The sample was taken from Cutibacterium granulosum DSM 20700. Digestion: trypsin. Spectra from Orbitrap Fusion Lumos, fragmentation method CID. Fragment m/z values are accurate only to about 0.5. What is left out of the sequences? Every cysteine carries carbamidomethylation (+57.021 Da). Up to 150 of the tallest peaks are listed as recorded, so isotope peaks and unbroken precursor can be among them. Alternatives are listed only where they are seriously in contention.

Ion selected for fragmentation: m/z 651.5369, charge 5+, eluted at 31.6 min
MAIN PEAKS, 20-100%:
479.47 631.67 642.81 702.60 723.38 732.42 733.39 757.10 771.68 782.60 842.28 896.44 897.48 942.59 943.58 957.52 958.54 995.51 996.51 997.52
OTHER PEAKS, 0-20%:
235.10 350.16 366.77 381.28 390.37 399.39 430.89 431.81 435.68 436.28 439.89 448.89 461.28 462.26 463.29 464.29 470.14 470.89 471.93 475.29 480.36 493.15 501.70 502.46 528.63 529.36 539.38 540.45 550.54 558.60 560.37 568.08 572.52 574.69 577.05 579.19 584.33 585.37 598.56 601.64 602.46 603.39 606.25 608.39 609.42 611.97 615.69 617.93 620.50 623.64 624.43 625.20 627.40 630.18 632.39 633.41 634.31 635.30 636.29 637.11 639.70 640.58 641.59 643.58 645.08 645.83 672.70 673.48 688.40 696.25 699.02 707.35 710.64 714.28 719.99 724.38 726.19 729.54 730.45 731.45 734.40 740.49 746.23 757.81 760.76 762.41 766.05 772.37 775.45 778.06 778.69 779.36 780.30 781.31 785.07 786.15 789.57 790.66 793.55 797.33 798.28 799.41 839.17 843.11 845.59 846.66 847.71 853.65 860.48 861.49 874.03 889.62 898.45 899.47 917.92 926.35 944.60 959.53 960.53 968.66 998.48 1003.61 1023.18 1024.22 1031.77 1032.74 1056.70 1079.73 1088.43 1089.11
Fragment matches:
463.29,y5
635.30,y7 +GD
732.42,y8 +P
942.59,y10 +PL
471.93,y10^2+
789.57,y16^2+
602.46,b4
730.45,b5 +K
1031.77,b18^2+
995.51,b8-NH3
702.60,y14^2+ or a5
464.29,y5 13C
603.39,b4 13C
731.45,b5 13C
733.39,y8 13C
943.58,y10 13C
996.51,b8-NH3 13C
Proposed peptide: KTWWKPANDRPAPQSSPNLHPLPGDSTAGK (0.99)
Formula: C145H221N43O43
Theoretical neutral mass: 3252.6428 Da
Matched intensity: 22%
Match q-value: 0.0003
Residues whose order the peaks leave open: K1-W4, P6-Q14, S15-N18, L19-H20, P21-L22, G24-D25, S26-K30